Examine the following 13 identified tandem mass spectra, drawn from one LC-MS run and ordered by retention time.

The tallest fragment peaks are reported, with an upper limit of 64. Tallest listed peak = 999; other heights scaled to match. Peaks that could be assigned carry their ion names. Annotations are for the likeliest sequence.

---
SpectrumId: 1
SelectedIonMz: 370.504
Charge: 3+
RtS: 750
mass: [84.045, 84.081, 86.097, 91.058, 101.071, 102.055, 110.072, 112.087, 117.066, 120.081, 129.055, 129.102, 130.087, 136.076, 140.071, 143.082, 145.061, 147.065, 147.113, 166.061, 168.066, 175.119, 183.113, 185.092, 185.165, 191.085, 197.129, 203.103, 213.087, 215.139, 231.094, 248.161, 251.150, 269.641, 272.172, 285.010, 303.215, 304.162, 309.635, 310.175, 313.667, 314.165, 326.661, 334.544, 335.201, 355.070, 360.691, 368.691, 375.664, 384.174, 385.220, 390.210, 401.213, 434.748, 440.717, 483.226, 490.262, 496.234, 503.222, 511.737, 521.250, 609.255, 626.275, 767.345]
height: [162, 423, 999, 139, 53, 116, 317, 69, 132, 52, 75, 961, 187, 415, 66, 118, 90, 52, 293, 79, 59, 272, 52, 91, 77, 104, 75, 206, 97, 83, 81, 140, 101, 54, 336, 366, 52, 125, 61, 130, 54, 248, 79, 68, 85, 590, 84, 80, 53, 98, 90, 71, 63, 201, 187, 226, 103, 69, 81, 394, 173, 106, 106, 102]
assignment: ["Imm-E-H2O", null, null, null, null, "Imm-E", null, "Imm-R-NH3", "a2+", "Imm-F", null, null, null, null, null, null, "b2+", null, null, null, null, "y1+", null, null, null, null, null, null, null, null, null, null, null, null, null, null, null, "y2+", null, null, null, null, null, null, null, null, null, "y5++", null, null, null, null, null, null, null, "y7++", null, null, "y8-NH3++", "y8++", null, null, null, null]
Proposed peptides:
  SGNDRFEER - probable
Calculated monoisotopic mass: 1108.4897 Da

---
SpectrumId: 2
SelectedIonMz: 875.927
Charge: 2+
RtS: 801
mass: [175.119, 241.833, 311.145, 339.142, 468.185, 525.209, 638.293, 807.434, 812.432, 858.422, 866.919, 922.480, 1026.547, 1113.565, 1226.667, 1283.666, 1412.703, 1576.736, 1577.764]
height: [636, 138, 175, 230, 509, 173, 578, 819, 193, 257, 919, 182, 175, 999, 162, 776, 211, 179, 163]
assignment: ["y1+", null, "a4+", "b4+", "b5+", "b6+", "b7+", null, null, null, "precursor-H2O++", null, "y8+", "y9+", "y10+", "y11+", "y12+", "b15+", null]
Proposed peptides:
  SGGHEGISHETQKLDR - probable
Calculated monoisotopic mass: 1749.8394 Da

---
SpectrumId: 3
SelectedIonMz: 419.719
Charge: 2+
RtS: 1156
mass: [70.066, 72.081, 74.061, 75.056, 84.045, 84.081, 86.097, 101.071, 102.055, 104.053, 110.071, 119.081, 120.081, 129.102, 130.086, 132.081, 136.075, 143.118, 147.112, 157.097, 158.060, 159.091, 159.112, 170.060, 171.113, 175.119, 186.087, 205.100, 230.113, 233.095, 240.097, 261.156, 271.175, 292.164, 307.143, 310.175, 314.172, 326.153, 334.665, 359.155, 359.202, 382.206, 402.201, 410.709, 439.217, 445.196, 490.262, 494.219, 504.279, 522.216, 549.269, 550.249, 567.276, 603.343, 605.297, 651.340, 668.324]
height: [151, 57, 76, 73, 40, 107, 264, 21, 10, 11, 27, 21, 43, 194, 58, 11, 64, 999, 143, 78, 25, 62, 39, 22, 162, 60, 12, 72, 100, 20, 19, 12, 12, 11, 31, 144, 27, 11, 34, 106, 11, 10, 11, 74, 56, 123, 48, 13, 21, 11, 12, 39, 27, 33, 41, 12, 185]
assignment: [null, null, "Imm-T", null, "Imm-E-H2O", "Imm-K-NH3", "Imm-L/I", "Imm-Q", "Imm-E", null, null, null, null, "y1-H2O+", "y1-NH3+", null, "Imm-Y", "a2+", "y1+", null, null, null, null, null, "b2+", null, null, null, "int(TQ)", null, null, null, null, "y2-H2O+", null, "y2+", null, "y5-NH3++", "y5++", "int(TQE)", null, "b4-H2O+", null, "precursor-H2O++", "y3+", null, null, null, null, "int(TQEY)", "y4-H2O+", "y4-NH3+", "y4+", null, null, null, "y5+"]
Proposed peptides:
  GITQEYK - confident
Calculated monoisotopic mass: 837.4232 Da

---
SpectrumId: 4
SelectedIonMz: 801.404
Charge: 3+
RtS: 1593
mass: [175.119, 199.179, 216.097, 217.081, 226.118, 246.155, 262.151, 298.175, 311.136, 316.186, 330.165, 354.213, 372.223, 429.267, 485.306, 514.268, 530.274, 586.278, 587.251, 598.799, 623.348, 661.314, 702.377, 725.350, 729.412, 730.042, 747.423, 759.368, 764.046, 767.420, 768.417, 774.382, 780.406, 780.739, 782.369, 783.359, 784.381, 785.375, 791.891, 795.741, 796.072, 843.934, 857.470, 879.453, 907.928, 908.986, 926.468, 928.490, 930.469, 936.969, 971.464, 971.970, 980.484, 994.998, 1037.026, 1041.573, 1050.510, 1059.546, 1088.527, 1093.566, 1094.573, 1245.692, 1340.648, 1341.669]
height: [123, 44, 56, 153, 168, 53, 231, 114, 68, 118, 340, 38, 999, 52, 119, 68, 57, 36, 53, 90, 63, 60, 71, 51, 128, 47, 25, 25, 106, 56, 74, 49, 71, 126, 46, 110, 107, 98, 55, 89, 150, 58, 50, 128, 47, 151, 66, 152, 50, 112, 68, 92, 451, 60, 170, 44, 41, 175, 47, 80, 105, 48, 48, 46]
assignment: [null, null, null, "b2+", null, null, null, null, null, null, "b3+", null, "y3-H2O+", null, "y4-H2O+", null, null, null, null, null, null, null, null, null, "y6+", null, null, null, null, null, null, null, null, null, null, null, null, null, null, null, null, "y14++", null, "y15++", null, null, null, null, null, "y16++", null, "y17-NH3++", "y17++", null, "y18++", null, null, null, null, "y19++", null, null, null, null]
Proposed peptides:
  TDLISDASNNKEQEKPEIKDK - probable
Calculated monoisotopic mass: 2401.1973 Da

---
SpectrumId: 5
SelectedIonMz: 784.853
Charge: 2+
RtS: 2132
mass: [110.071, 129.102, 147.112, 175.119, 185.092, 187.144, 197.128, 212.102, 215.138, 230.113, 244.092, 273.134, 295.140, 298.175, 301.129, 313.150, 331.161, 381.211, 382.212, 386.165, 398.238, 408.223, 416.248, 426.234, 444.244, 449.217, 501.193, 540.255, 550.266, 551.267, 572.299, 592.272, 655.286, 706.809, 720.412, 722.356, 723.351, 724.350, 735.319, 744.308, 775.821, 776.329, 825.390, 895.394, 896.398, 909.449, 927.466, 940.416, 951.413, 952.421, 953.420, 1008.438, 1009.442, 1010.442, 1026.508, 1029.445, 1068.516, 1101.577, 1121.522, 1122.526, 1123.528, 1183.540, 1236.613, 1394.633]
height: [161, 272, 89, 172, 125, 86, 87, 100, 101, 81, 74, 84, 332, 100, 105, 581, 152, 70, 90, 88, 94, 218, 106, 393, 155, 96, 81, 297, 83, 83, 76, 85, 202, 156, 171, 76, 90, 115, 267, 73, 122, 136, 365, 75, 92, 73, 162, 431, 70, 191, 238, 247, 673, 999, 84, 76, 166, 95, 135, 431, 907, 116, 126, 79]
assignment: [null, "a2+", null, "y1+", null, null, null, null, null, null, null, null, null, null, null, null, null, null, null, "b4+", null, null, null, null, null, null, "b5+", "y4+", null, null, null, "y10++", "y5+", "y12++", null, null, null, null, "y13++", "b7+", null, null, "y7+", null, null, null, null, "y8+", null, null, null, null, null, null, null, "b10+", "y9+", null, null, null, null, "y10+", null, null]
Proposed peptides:
  VGNDDKDGIDMAYR - confident
Calculated monoisotopic mass: 1567.6937 Da

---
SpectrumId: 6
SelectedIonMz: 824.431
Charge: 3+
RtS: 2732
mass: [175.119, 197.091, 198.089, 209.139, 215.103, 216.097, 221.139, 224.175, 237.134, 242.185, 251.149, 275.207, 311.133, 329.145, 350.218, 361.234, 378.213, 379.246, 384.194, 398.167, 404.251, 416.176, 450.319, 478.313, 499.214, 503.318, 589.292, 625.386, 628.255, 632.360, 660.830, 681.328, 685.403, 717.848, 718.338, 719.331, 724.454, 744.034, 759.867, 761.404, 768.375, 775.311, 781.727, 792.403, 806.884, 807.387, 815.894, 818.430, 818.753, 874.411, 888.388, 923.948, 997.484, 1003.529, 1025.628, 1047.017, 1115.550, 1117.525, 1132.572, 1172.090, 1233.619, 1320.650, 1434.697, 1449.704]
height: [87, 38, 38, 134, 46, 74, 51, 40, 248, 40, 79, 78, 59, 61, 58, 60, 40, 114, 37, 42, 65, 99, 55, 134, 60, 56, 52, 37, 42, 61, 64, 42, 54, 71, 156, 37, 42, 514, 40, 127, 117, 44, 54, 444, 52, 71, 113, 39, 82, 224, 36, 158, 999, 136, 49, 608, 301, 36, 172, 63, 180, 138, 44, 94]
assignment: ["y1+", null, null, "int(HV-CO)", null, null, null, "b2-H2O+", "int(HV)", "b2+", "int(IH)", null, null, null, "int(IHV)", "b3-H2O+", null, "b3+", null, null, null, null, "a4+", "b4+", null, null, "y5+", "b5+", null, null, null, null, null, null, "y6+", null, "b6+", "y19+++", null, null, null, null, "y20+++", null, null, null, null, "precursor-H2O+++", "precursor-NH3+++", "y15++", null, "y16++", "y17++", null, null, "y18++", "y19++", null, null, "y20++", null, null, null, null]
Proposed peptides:
  KIHVFVPRPSISNYDETSPER - probable
Calculated monoisotopic mass: 2470.2605 Da

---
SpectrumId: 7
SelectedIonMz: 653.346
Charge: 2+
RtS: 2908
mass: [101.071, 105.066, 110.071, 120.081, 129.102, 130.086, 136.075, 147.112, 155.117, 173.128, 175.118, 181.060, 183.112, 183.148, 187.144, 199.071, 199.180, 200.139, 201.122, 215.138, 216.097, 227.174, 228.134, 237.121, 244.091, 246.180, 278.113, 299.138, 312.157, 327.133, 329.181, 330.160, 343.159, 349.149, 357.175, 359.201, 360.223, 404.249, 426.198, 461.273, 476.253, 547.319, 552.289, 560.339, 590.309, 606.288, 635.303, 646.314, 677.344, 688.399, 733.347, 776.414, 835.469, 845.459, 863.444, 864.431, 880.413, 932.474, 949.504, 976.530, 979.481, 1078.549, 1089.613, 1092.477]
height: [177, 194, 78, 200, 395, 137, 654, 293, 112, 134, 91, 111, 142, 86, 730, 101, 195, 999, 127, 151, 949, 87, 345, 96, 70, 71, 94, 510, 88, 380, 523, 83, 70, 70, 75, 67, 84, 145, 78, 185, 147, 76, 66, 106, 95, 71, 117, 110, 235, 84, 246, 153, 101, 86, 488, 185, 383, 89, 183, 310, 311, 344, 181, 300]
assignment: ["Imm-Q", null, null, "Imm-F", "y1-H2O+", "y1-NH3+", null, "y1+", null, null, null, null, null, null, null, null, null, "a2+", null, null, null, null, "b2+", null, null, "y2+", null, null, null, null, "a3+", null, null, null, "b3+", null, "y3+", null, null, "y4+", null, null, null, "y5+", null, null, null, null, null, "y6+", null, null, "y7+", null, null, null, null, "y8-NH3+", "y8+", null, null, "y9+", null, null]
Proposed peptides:
  NIENFQVTNVK - confident
Calculated monoisotopic mass: 1304.6725 Da
Probably mixed in: SQLLSVSADGTVK [z=2] - 216.097 [b2+]; 404.249 [y4+]; 590.309 [y6+]; 677.344 [y7+]; 776.414 [y8+]; 863.444 [y9+]; 976.530 [y10+]; 1089.613 [y11+]

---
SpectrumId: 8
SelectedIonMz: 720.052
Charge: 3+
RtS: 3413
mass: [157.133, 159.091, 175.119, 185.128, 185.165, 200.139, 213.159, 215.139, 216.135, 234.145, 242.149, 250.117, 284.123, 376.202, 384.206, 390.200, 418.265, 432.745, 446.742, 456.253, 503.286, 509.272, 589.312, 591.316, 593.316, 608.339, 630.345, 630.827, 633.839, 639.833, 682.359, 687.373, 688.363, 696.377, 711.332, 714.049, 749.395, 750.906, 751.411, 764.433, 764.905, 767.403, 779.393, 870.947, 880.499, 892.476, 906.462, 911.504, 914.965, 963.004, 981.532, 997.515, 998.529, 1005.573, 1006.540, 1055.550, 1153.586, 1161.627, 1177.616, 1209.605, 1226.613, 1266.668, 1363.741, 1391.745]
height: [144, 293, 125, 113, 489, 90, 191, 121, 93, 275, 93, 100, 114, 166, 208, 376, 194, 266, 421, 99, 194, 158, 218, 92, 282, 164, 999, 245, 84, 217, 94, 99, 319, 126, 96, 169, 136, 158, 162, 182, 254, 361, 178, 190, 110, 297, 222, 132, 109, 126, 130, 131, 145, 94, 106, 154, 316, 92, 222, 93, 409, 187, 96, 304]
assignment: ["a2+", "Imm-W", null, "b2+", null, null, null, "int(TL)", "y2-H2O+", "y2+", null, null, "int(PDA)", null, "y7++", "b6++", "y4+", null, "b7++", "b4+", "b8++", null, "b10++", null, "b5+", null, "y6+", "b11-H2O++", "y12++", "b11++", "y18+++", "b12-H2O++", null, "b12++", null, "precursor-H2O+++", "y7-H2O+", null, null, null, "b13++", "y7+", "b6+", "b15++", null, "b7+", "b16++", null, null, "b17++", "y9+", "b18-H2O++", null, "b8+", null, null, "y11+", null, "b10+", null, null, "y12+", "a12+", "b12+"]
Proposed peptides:
  IADRHWLLGDTLHPDALSK - confident
Calculated monoisotopic mass: 2157.1331 Da
Probably mixed in: VIGNGSFGVVYQAK [z=2] - 213.159 [b2+]; 509.272 [y4+]; 608.339 [y5+]; 764.433 [y7+]; 911.504 [y8+]; 998.529 [y9+]; 1055.550 [y10+]; 1226.613 [y12+]

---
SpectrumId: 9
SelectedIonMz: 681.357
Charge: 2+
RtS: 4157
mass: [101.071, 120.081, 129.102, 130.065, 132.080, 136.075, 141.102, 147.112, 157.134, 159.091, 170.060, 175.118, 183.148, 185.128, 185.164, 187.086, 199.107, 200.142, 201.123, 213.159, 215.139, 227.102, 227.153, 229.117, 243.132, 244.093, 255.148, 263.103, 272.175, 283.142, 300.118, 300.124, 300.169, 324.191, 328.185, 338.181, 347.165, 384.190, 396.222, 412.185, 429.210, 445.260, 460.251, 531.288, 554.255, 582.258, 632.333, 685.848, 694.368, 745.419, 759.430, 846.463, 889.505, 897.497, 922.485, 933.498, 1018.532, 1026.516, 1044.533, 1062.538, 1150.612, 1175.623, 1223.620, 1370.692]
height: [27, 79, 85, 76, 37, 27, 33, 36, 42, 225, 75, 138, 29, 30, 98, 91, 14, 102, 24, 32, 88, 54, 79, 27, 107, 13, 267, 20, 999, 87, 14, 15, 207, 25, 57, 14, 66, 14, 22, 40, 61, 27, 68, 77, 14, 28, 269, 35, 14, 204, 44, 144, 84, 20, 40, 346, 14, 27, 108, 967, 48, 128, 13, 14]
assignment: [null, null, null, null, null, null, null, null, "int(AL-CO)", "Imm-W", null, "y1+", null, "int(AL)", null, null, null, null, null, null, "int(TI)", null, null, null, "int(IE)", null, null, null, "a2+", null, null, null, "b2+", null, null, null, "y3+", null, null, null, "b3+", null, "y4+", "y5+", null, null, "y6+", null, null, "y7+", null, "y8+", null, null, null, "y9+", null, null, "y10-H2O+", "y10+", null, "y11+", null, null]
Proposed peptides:
  WIESTITALGDR - confident
Calculated monoisotopic mass: 1360.6987 Da

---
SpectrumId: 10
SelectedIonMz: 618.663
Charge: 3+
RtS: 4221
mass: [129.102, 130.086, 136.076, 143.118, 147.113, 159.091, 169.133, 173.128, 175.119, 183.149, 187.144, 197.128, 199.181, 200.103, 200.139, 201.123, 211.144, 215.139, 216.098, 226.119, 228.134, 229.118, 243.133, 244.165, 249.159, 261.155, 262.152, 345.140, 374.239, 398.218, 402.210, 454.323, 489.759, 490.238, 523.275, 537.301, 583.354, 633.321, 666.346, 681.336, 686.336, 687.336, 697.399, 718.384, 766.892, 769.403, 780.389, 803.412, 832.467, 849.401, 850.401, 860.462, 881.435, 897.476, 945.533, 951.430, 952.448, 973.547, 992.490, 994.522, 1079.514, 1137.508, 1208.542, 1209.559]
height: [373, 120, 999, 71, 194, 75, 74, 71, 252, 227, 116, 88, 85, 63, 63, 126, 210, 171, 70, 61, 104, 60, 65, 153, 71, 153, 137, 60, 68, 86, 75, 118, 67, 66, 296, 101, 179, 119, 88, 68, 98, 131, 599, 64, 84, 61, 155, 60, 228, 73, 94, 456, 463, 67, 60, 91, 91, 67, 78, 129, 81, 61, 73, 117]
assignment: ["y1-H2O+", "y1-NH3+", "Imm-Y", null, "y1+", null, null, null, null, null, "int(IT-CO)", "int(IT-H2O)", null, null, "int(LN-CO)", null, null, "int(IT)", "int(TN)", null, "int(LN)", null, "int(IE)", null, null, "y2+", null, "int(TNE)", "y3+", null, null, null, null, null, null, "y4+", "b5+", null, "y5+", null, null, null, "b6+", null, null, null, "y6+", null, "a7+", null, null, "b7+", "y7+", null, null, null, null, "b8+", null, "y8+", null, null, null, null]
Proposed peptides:
  RLAIENYITNEYLNK - confident
Calculated monoisotopic mass: 1852.9683 Da

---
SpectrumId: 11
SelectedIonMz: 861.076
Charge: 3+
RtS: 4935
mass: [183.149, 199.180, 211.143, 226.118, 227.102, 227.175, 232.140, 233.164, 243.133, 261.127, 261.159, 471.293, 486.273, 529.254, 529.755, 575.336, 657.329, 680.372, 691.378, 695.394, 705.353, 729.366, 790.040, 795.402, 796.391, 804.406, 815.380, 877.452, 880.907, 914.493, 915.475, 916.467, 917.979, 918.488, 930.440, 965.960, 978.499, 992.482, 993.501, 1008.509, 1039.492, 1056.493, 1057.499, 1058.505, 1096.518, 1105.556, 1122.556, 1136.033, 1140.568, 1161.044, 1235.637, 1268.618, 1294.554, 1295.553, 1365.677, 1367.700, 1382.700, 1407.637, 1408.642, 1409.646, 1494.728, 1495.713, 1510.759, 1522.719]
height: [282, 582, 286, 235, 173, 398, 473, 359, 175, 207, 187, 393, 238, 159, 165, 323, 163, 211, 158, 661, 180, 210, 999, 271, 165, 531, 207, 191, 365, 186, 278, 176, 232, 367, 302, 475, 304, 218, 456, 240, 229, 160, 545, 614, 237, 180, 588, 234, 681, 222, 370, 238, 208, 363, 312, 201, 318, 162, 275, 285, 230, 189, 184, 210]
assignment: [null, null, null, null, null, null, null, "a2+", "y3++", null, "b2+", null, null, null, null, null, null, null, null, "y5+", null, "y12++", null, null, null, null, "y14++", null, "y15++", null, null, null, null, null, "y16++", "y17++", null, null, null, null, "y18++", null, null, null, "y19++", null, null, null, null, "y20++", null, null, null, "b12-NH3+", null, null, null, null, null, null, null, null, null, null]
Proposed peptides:
  FLENFAVMGDSTTAMRDPIFYR - probable
Calculated monoisotopic mass: 2580.2141 Da
Probably mixed in: LPQFINNVDQYLTR [z=2] - 211.143 [b2+]; 486.273 [b4+]; 680.372 [y5+]; 795.402 [y6+]; 1008.509 [y8+]; 1122.556 [y9+]; 1235.637 [y10+]; 1382.700 [y11+]; 1510.759 [y12+]

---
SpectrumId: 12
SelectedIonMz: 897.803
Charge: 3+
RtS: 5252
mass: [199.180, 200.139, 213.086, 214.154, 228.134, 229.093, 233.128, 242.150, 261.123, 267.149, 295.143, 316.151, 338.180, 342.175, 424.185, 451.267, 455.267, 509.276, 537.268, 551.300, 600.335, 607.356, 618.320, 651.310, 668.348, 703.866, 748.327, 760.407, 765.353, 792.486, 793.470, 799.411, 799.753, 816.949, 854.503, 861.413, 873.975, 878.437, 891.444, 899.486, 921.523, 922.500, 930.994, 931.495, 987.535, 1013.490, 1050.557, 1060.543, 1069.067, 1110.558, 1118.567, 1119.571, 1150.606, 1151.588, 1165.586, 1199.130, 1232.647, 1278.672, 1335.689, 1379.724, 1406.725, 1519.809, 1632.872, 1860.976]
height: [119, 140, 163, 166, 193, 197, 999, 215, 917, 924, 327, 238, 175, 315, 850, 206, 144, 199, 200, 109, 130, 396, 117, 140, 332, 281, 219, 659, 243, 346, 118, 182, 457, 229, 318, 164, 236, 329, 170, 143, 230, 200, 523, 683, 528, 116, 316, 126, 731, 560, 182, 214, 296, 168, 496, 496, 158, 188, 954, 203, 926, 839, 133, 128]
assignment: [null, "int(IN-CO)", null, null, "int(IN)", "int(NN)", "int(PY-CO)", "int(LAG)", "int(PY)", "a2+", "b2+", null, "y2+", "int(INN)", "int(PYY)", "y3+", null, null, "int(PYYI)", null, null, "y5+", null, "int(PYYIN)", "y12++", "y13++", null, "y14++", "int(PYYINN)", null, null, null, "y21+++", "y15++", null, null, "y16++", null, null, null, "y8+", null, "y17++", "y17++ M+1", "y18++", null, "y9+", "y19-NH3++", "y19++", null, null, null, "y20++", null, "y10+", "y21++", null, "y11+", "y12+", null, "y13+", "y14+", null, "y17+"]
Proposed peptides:
  FFPYYINNILAGLDEEGKGVIYR - confident
Calculated monoisotopic mass: 2690.3744 Da

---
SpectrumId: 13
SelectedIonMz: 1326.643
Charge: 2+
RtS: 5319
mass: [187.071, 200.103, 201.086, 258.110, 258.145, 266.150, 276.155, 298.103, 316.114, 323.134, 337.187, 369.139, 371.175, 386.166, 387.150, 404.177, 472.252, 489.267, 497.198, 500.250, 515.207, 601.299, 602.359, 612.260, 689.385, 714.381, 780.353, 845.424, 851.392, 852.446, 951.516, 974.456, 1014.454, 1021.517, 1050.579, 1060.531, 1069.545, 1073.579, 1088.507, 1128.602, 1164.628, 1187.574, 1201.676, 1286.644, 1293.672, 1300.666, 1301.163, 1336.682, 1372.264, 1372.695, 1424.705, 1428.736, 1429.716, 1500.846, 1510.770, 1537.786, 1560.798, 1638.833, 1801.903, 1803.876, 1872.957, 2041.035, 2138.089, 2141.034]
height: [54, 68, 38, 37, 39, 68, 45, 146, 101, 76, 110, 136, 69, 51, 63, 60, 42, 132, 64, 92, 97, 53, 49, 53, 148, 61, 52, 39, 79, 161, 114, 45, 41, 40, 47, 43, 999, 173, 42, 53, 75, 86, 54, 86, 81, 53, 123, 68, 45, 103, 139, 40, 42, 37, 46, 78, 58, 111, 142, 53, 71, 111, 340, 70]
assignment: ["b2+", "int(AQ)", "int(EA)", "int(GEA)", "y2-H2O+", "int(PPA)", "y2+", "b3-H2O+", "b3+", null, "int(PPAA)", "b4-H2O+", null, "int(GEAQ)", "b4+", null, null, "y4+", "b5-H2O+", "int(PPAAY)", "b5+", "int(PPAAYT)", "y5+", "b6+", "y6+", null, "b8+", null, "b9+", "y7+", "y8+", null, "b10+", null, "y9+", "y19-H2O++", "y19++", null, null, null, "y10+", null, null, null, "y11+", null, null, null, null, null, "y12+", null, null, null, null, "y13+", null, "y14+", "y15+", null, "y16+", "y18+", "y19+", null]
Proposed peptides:
  EGEAQPPAAYTIMENVVYSINVEK - confident
Calculated monoisotopic mass: 2651.2789 Da

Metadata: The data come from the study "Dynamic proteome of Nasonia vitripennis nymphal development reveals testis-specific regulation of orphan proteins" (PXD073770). Organism(s): Nasonia vitripennis. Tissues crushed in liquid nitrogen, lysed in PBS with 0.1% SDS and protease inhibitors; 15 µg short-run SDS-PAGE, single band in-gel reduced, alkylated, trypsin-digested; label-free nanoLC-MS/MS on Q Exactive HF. Peptides were generated by digestion with trypsin. The measurements were made on Q Exactive HF.